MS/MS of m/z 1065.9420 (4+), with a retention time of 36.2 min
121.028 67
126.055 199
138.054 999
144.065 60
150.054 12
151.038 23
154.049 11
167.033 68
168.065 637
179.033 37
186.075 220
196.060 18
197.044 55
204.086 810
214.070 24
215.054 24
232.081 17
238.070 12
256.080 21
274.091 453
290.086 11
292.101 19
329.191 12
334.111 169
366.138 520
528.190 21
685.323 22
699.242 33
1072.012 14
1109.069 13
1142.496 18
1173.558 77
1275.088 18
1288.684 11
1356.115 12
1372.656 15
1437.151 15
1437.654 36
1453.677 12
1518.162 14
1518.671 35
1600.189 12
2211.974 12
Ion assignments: no ion series assigned
Ranking: no reliable match

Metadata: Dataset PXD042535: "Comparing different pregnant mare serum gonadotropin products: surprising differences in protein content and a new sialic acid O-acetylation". The sample is from Equus caballus. Conditions of this sample: material: pregnant mare serum gonadotropin product; product: company A. Cleavage enzyme: trypsin. The mass spectrometer was Q Exactive.